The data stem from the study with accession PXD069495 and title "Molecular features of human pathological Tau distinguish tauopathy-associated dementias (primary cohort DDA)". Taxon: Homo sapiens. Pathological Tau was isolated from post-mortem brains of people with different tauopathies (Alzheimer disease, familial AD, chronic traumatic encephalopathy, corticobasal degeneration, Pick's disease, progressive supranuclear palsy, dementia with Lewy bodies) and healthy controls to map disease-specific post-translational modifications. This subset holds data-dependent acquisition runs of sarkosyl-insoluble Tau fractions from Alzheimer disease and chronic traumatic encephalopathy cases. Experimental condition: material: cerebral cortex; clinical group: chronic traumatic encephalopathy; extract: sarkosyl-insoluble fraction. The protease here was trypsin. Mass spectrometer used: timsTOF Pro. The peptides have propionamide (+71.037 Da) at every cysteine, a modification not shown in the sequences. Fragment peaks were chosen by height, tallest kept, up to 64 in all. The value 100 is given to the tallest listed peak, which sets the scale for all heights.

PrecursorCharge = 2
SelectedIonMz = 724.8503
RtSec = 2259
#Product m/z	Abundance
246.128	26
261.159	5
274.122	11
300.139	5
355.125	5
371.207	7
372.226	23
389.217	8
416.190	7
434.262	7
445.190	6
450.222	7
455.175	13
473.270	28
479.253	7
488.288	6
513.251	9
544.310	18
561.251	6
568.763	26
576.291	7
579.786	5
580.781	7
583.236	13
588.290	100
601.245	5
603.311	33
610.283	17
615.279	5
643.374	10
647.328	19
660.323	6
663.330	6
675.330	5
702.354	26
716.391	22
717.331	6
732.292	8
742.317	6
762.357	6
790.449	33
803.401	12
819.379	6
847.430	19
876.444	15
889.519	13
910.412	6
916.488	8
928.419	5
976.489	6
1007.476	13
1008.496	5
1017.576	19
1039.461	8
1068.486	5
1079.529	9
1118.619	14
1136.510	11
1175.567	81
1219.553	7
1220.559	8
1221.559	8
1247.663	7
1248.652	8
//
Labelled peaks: 246.128 a2 | 274.122 b2 | 300.139 int(PAM) | 434.262 y4 | 513.251 int(PAMNV) | 588.290 y11²⁺ | 663.330 y6 | 876.444 y8 | 1007.476 y9 | 1175.567 y11
Ranking:
* CVPAMNVNDSVTK (confidence 0.85)
Molecular formula: C59H101N17O21S2; Error: +4.2 ppm; Backbone bonds with an ion: 5 of 12; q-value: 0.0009; Neutral mass: 1447.686 Da; Order not shown by the fragments: C1-V2, P3-A4, N6-V7, N8-D9, S10-K13